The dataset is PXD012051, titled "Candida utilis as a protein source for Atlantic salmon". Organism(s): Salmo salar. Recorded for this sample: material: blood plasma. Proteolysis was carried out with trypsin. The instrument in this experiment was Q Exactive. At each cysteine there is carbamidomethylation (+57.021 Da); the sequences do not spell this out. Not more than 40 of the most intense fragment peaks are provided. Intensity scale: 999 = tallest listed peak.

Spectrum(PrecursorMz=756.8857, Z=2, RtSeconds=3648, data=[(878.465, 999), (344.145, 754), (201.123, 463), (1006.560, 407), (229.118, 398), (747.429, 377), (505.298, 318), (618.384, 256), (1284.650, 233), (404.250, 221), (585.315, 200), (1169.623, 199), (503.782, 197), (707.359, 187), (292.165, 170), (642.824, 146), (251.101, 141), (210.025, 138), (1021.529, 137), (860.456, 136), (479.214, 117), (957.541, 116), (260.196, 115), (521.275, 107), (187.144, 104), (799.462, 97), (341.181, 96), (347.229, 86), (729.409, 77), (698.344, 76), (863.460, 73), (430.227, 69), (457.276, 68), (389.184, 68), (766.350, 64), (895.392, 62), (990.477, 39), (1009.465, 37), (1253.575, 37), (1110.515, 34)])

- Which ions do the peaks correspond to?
  * 260.20 = y2 +LK
* 347.23 = y3 +S
* 404.25 = y4 +G
* 505.30 = y5 +T
* 618.38 = y6 +L
* 747.43 = y7 +E
* 878.47 = y8 +M
* 1006.56 = y9 +K
* 503.78 = y9++
* 1169.62 = y10 +Y
* 585.32 = y10++
* 1284.65 = y11 +D
* 642.82 = y11++
* 229.12 = b2 +VE
* 344.15 = b3 +D
* 766.35 = b6 +YKM
* 895.39 = b7 +E
* 1253.58 = b11
* 729.41 = y7-H2O
* 860.46 = y8-H2O
* 698.34 = y12-H2O++
* 201.12 = a2
* 292.17 = int(YK)
* 389.18 = int(KME)

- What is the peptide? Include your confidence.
  VEDYKMELTGSLK - confident

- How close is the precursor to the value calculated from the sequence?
  The calculated m/z equals 756.8843; accordingly, the error equals +1.8 ppm.